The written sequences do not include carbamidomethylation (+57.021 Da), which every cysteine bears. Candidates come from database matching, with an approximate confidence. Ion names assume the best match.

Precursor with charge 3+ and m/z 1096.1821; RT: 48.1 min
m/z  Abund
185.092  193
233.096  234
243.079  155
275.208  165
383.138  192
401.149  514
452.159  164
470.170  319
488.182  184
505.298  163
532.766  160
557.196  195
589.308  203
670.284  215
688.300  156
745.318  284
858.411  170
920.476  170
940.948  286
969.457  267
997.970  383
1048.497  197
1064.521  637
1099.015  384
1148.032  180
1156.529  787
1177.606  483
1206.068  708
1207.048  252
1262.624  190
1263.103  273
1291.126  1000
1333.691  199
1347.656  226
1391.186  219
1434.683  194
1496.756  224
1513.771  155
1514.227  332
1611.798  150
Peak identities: 275.208 -> y2 +KK | 505.298 -> y4 +TE | 920.476 -> y8 | 1064.521 -> y10 +GS | 532.766 -> y10 2+ | 1177.606 -> y11 +L | 589.308 -> y11 2+ | 1333.691 -> y13 +GV | 1496.756 -> y14 +Y | 1611.798 -> y15 +D | 940.948 -> y18 2+ +PGD | 969.457 -> y19 2+ +G | 997.970 -> y20 2+ +G | 1048.497 -> y21 2+ +T | 1099.015 -> y22 2+ +T | 1156.529 -> y23 2+ +D | 1206.068 -> y24 2+ +V | 1262.624 -> y25 2+ +L | 1291.126 -> y26 2+ +G | 1347.656 -> y27 2+ +L | 1391.186 -> y28 2+ +S | 1434.683 -> y29 2+ +S | 1148.032 -> y23-NH3 2+ | 243.079 -> b2-H2O | 401.149 -> b4-H2O | 488.182 -> b5-H2O | 688.300 -> b7-H2O | 745.318 -> b8-H2O | 858.411 -> b9-H2O | 233.096 -> a2
Proposed peptides:
  EMGTSSLGLVDTTGGPGDDYGVLGSTANETEKK (confidence 99%)
Mods: none
Elemental formula: C136H220N36O56S
Calculated mass: 3285.5195 Da
Precursor mass error: +1.5 ppm
Share of listed intensity explained: 80%
Source protein: Homeobox protein MOX-1 (MEOX1, P50221)
Residues: 115-147
Taxon: Homo sapiens
Observed mass: 3285.524 Da
Residues the ladder does not order: E1-T4, P16-D18, G21-V22, G24-S25, T26-E29, T30-E31

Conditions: Taxonomy: Homo sapiens. Peptides were produced with trypsin as the protease. Spectra were acquired by HCD fragmentation.